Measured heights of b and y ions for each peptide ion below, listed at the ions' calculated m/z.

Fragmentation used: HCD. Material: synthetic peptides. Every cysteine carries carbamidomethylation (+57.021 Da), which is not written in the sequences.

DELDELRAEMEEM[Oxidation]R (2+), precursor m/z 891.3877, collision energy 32
175.119;63 "y1", 245.077;70 "b2", 322.154;74 "y2", 358.161;21 "b3", 451.197;25 "y3"
473.188;12 "b4", 590.776;39 "y9²⁺", 602.230;9 "b5", 655.297;89 "y10²⁺", 711.280;9 "y5"
712.811;7 "y11²⁺", 769.353;50 "y12²⁺", 833.874;100 "y13²⁺", 871.416;22 "b7", 911.360;22 "y7"
1071.495;42 "b9", 1202.536;11 "b10", 1331.578;42 "b11", 1460.621;90 "b12"

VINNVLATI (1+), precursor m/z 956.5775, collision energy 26
327.203;9 "b3", 441.246;60 "b4", 540.314;100 "b5", 653.398;37 "b6", 724.435;26 "b7"
825.483;18 "b8"

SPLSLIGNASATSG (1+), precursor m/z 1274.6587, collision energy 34
185.092;13 "b2", 298.176;97 "b3", 385.208;100 "b4", 498.292;93 "b5", 611.376;39 "b6"
668.398;14 "b7", 853.478;24 "b9"

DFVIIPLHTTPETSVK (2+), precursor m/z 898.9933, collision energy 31
147.113;5 "y1", 263.103;52 "b2", 333.213;2 "y3", 362.171;100 "b3", 434.261;4 "y4"
475.255;34 "b4", 500.259;9 "y9²⁺", 556.801;3 "y10²⁺", 588.339;3 "b5", 605.327;18 "y11²⁺"
660.356;23 "y6", 661.869;6 "y12²⁺", 718.411;2 "y13²⁺", 761.404;10 "y7", 862.452;16 "y8"
999.511;11 "y9", 1036.583;2 "b9", 1112.595;3 "y10", 1209.647;74 "y11", 1322.731;13 "y12"